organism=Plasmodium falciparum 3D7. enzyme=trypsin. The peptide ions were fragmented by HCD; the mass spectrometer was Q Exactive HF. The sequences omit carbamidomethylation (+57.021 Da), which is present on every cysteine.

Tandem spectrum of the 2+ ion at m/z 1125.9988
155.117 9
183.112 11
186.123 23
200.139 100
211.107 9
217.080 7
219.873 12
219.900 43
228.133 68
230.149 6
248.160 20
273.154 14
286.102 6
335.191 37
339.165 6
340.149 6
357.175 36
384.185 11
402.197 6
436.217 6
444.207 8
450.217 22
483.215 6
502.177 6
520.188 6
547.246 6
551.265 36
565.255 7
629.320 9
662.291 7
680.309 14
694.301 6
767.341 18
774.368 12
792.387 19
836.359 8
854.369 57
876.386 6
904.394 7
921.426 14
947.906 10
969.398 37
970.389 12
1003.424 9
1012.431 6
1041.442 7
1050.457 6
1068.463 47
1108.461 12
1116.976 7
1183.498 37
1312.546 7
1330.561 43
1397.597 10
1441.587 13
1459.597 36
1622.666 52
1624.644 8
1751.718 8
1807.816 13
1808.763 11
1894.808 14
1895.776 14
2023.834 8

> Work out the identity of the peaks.
248.160: y2 +TK
335.191: y3 +S
450.217: y4 +D
551.265: y5 +T
680.309: y6 +E
767.341: y7 +S
854.369: y8 +S
969.398: y9 +D
1068.463: y10 +V
1183.498: y11 +D
1330.561: y12 +F
1459.597: y13 +E
1622.666: y14 +Y
904.394: y16++ +GK
1894.808: y17 +S
947.906: y17++
2023.834: y18 +E
1012.431: y18++
228.133: b2 +NI
357.175: b3 +E
444.207: b4 +S
629.320: b6 +GK
792.387: b7 +Y
921.426: b8 +E
230.149: y2-H2O
662.291: y6-H2O
836.359: y8-H2O
1050.457: y10-H2O
1312.546: y12-H2O
1441.587: y13-H2O
1003.424: y18-H2O++
211.107: b2-NH3
339.165: b3-H2O
340.149: b3-NH3
483.215: b5-H2O
774.368: b7-H2O
200.139: a2
1116.976: precursor-H2O++
186.123: internal GK
217.080: internal ES
273.154: internal SGK
402.197: internal ESGK
436.217: internal SGKY

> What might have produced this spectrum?
1. NIESGKYEFDVDSSETDSTK 99%